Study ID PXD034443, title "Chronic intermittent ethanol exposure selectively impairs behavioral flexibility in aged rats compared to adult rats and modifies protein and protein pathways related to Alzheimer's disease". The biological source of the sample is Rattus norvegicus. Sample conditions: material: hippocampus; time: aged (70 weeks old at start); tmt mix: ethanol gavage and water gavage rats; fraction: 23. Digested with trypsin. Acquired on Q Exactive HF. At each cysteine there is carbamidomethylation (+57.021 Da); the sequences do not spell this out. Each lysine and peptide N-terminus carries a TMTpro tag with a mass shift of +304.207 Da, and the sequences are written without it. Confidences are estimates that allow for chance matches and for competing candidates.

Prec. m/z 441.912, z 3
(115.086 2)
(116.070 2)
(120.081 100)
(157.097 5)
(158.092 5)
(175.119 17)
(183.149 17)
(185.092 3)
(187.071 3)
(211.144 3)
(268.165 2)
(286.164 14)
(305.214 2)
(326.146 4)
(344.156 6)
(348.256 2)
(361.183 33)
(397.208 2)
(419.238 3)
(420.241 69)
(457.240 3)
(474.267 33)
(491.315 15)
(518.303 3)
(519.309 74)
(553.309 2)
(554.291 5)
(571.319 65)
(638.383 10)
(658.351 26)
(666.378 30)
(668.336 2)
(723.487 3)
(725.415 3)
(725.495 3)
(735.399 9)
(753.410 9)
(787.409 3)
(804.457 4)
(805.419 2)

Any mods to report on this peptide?
No reportable modification.

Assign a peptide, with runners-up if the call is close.
DVFSPIGER
Posterior probability: 99%

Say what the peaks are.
{"120.08": "imm. F", "519.31": "b2", "420.24": "b1", "571.32": "y5", "474.27": "y4", "361.18": "y3", "666.38": "b3", "658.35": "y6", "183.15": "internal-PI-CO", "175.12": "y1", "491.32": "a2", "286.16": "y5++", "638.38": "a3", "735.40": "b4-H2O", "753.41": "b4", "344.16": "y3-NH3", "554.29": "y5-NH3", "157.10": "internal-SP-CO", "158.09": "y1-NH3", "211.14": "internal-PI", "457.24": "y4-NH3", "787.41": "y7-H2O", "725.42": "a4", "185.09": "internal-SP", "187.07": "internal-GE", "805.42": "y7", "553.31": "y5-H2O", "305.21": "whole tag", "397.21": "internal-PIGE", "268.17": "internal-PIG"}

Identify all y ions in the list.
y1, y3, y4, y5, y6 and y7.

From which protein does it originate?
Aminopeptidase (Npepps, F1M9V7), residues 682 to 690.